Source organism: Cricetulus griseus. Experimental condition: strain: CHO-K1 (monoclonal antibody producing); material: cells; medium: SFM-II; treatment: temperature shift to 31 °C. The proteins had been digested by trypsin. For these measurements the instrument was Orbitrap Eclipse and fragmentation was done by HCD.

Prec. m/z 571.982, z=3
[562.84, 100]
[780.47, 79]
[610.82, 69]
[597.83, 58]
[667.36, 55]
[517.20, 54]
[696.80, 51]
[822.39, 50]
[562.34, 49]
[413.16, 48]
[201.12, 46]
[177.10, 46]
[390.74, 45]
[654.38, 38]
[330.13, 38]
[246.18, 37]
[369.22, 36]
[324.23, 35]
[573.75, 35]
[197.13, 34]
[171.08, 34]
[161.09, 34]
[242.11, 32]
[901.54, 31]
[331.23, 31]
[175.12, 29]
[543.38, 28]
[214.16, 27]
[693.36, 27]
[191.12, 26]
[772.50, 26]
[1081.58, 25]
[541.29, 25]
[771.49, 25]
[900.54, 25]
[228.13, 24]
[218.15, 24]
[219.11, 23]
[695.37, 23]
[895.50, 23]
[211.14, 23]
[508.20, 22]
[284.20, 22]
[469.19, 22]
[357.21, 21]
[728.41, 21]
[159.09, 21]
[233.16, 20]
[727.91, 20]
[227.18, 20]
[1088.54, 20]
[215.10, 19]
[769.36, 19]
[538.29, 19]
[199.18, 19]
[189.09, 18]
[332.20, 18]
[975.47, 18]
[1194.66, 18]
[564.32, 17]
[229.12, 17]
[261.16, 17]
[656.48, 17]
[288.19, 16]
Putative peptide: TSAFLLWDPSKVPPR
Assignment confidence: very strong, 99%
Modified residues: none | Elemental formula: C81H124N20O21 | Explained intensity: 29% | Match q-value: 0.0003 | Protein: Flavin reductase (NADPH) (Blvrb, A0A9J7JXS9) | Location: 110-124 | Measured neutral mass: 1712.924 Da | Specificity: one end was not made by the enzyme
Fragment assignments: imm W = 159.09, a_2 = 161.09, b_2-H2O = 171.08, y_1 = 175.12, b_2 = 189.09, b_3-H2O = 242.11, internal AFL = 332.20, y_3 = 369.22, y_7++ = 390.74, y_9++ = 541.29, y_10++ = 597.83, y_11++ = 654.38, y_12++ = 727.91, y_12++ 13C = 728.41, y_7 = 780.47, y_8 = 895.50, y_9 = 1081.58, y_10 = 1194.66